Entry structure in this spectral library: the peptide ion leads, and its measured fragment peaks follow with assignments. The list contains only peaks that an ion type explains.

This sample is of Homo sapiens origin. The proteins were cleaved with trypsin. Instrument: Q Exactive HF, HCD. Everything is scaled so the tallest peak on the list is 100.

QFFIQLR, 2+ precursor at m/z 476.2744
m/z 84.045, Int. 11 <Q-NH3 immonium>;
m/z 86.097, Int. 32 <L/I immonium>;
m/z 101.072, Int. 12 <a1+>;
m/z 112.088, Int. 2 <R-NH3 immonium>;
m/z 120.081, Int. 100 <F immonium>;
m/z 158.093, Int. 6 <y1-NH3+>;
m/z 175.119, Int. 25 <y1+>;
m/z 233.166, Int. 8 <int(FI-CO)>;
m/z 242.150, Int. 4 <int(IQ)>;
m/z 248.140, Int. 12 <a2+>;
m/z 258.124, Int. 18 <b2-H2O+>;
m/z 261.161, Int. 3 <int(FI)>;
m/z 271.177, Int. 4 <y2-NH3+>;
m/z 276.135, Int. 2 <b2+>;
m/z 288.204, Int. 15 <y2+>;
m/z 389.219, Int. 3 <int(FIQ)>;
m/z 398.252, Int. 3 <y3-H2O+>;
m/z 399.236, Int. 6 <y3-NH3+>;
m/z 405.192, Int. 4 <b3-H2O+>;
m/z 406.176, Int. 5 <b3-NH3+>;
m/z 416.263, Int. 30 <y3+>;
m/z 423.204, Int. 1 <b3+>;
m/z 467.270, Int. 20 <precursor-H2O++>;
m/z 512.322, Int. 2 <y4-NH3+>;
m/z 529.347, Int. 30 <y4+>;
m/z 646.336, Int. 2 <b5-H2O+>;
m/z 659.388, Int. 2 <y5-NH3+>;
m/z 676.415, Int. 38 <y5+>;
m/z 823.486, Int. 4 <y6+>
ID confidence: 99%

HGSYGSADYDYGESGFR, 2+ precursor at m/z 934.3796
m/z 136.076, Int. 10 <Y immonium>;
m/z 145.061, Int. 2 <int(GS)>;
m/z 158.093, Int. 3 <y1-NH3+>;
m/z 167.093, Int. 15 <a2+>;
m/z 175.119, Int. 11 <y1+>;
m/z 195.088, Int. 100 <b2+>;
m/z 223.109, Int. 2 <int(SY-CO)>;
m/z 251.103, Int. 1 <int(SY)>;
m/z 264.110, Int. 8 <b3-H2O+>;
m/z 279.099, Int. 1 <int(DY)>;
m/z 282.120, Int. 24 <b3+>;
m/z 290.115, Int. 3 <int(GSY-H2O)>;
m/z 305.162, Int. 2 <y2-NH3+>;
m/z 308.125, Int. 2 <int(GSY)>;
m/z 322.188, Int. 2 <y2+>;
m/z 331.125, Int. 1 <int(GSAD)>;
m/z 362.184, Int. 1 <y3-NH3+>;
m/z 365.147, Int. 1 <int(GSYG)>;
m/z 379.208, Int. 3 <y3+>;
m/z 417.189, Int. 8 <a4+>;
m/z 427.173, Int. 6 <b4-H2O+>;
m/z 445.184, Int. 9 <b4+>;
m/z 449.218, Int. 2 <y4-NH3+>;
m/z 466.242, Int. 21 <y4+>;
m/z 474.212, Int. 2 <a5+>;
m/z 484.197, Int. 3 <b5-H2O+>;
m/z 502.206, Int. 7 <b5+>;
m/z 561.242, Int. 2 <a6+>;
m/z 571.224, Int. 4 <b6-H2O+>;
m/z 589.238, Int. 5 <b6+>;
m/z 595.286, Int. 2 <y5+>;
m/z 632.282, Int. 3 <a7+>;
m/z 635.281, Int. 2 <y6-NH3+>;
m/z 642.262, Int. 3 <b7-H2O+>;
m/z 652.307, Int. 11 <y6+>;
m/z 660.275, Int. 4 <b7+>;
m/z 757.291, Int. 4 <b8-H2O+>;
m/z 775.302, Int. 11 <b8+>;
m/z 798.346, Int. 2 <y7-NH3+>;
m/z 815.370, Int. 49 <y7+>;
m/z 910.368, Int. 2 <a9+>;
m/z 912.384, Int. 1 <y8-H2O+>;
m/z 925.377, Int. 20 <precursor-H2O++>;
m/z 930.397, Int. 11 <y8+>;
m/z 938.365, Int. 3 <b9+>;
m/z 1035.384, Int. 3 <b10-H2O+>;
m/z 1053.393, Int. 10 <b10+>;
m/z 1093.461, Int. 29 <y9+>;
m/z 1191.462, Int. 1 <y10-NH3+>;
m/z 1208.487, Int. 14 <y10+>;
m/z 1216.451, Int. 2 <b11+>;
m/z 1279.523, Int. 11 <y11+>;
m/z 1348.545, Int. 1 <y12-H2O+>;
m/z 1366.560, Int. 10 <y12+>;
m/z 1402.510, Int. 2 <b13+>;
m/z 1405.573, Int. 2 <y13-H2O+>;
m/z 1423.578, Int. 21 <y13+>;
m/z 1586.644, Int. 14 <y14+>;
m/z 1655.668, Int. 7 <y15-H2O+>;
m/z 1673.678, Int. 17 <y15+>;
m/z 1712.693, Int. 2 <y16-H2O+>;
m/z 1730.696, Int. 19 <y16+>
ID confidence: 99%

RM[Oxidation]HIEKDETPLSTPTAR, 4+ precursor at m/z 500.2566
m/z 158.093, Int. 7 <y1-NH3+>;
m/z 175.120, Int. 22 <y1+>;
m/z 221.107, Int. 6 <b3++>;
m/z 222.632, Int. 42 <y4++>;
m/z 246.156, Int. 5 <y2+>;
m/z 277.648, Int. 4 <b4++>;
m/z 346.126, Int. 5 <int(DET)>;
m/z 347.205, Int. 15 <y3+>;
m/z 377.206, Int. 5 <b3-CH4SO+>;
m/z 386.185, Int. 4 <b9+++>;
m/z 397.209, Int. 6 <b6-H2O++>;
m/z 418.538, Int. 15 <b10+++>;
m/z 418.871, Int. 18 <b10+++ iso1>;
m/z 426.248, Int. 6 <y4-H2O+>;
m/z 427.232, Int. 10 <y4-NH3+>;
m/z 441.204, Int. 21 <b3+>;
m/z 444.258, Int. 100 <y4+>;
m/z 454.725, Int. 5 <b7-H2O++>;
m/z 463.731, Int. 4 <b7++>;
m/z 490.291, Int. 7 <b4-CH4SO+>;
m/z 545.308, Int. 15 <y5+>;
m/z 554.283, Int. 8 <b4+>;
m/z 569.771, Int. 10 <b9-H2O++>;
m/z 578.777, Int. 16 <b9++>;
m/z 614.325, Int. 5 <y6-H2O+>;
m/z 619.330, Int. 8 <b5-CH4SO+>;
m/z 632.338, Int. 60 <y6+>;
m/z 683.327, Int. 10 <b5+>;
m/z 745.428, Int. 5 <y7+>;
m/z 842.478, Int. 5 <y8+>
ID confidence: 98%

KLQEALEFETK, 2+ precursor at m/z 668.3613
m/z 101.072, Int. 3 <Q immonium>;
m/z 101.108, Int. 9 <a1+>;
m/z 102.056, Int. 6 <E immonium>;
m/z 120.081, Int. 14 <F immonium>;
m/z 129.103, Int. 100 <y1-H2O+>;
m/z 130.087, Int. 13 <y1-NH3+>;
m/z 147.113, Int. 18 <y1+>;
m/z 185.129, Int. 3 <int(AL)>;
m/z 214.192, Int. 2 <a2+>;
m/z 224.176, Int. 6 <b2-H2O+>;
m/z 225.160, Int. 4 <b2-NH3+>;
m/z 230.116, Int. 2 <int(QE-CO)>;
m/z 230.150, Int. 9 <y2-H2O+>;
m/z 242.151, Int. 5 <int(LQ)>;
m/z 242.187, Int. 8 <b2+>;
m/z 243.134, Int. 4 <int(LE)>;
m/z 248.161, Int. 40 <y2+>;
m/z 249.125, Int. 2 <int(EF-CO)>;
m/z 258.109, Int. 6 <int(QE)>;
m/z 277.119, Int. 6 <int(EF)>;
m/z 296.162, Int. 2 <int(EAL-H2O)>;
m/z 311.136, Int. 2 <int(QEA-H2O)>;
m/z 314.172, Int. 5 <int(EAL)>;
m/z 329.147, Int. 5 <int(QEA)>;
m/z 352.235, Int. 6 <b3-H2O+>;
m/z 353.217, Int. 3 <b3-NH3+>;
m/z 359.193, Int. 9 <y3-H2O+>;
m/z 370.246, Int. 5 <b3+>;
m/z 371.194, Int. 3 <int(LQE)>;
m/z 377.204, Int. 6 <y3+>;
m/z 378.164, Int. 2 <int(FET)>;
m/z 390.203, Int. 2 <int(LEF)>;
m/z 442.229, Int. 4 <int(LQEA)>;
m/z 481.282, Int. 2 <b4-H2O+>;
m/z 506.260, Int. 2 <y4-H2O+>;
m/z 524.273, Int. 18 <y4+>;
m/z 538.768, Int. 7 <y9-H2O++>;
m/z 570.327, Int. 4 <b5+>;
m/z 635.304, Int. 3 <y5-H2O+>;
m/z 653.315, Int. 11 <y5+>;
m/z 659.359, Int. 3 <precursor-H2O++>;
m/z 659.852, Int. 5 <precursor-NH3++>;
m/z 683.411, Int. 5 <b6+>;
m/z 766.400, Int. 8 <y6+>;
m/z 795.435, Int. 2 <b7-NH3+>;
m/z 812.454, Int. 9 <b7+>;
m/z 837.437, Int. 13 <y7+>;
m/z 948.464, Int. 3 <y8-H2O+>;
m/z 959.524, Int. 5 <b8+>;
m/z 966.482, Int. 13 <y8+>;
m/z 1076.524, Int. 4 <y9-H2O+>;
m/z 1077.511, Int. 12 <y9-NH3+>;
m/z 1088.565, Int. 5 <b9+>;
m/z 1094.539, Int. 13 <y9+>;
m/z 1189.616, Int. 2 <b10+>;
m/z 1207.625, Int. 12 <y10+>
ID confidence: 99%